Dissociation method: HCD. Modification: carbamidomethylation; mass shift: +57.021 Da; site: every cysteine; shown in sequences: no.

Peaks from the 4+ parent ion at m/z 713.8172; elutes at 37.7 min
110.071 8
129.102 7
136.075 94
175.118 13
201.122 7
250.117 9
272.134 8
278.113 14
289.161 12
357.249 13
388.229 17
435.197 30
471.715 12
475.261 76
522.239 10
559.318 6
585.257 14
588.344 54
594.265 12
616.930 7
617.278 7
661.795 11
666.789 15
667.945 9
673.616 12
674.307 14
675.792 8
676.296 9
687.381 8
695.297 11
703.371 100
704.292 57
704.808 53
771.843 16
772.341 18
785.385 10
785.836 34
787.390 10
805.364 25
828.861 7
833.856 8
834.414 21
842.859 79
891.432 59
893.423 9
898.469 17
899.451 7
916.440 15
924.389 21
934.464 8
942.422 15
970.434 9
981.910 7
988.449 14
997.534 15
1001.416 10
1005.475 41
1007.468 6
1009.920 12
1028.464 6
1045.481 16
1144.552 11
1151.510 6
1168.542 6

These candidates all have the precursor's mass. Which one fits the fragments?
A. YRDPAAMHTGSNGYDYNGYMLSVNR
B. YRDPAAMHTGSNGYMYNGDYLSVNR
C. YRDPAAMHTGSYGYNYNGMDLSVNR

C
Ion types: b and y; matched: 11 for A, 11 for B and 22 for C.

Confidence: high, 99%
Peaks accounted for:
imm. H: 110.07
imm. Y: 136.08
y1: 175.12
LS internal: 201.12
YN-CO internal: 250.12
y2-NH3: 272.13
YN internal: 278.11
y2: 289.16
y3: 388.23
b3: 435.20
b8++: 471.72
y4: 475.26
b9++: 522.24
b11-H2O++: 585.26
y5: 588.34
b11++: 594.27
b12-H2O++: 666.79
b18+++: 673.62
b12++: 675.79
b12++ 13C: 676.30
b13-H2O++: 695.30
y6: 703.37
b14++: 785.84
b7: 805.36
b15-H2O++: 833.86
y7: 834.41
b15++: 842.86
y8: 891.43
b16++: 924.39
b8: 942.42
y9-NH3: 988.45
b18-NH3++: 1001.42
y9: 1005.48
b18++: 1009.92
y10-NH3: 1151.51
y10: 1168.54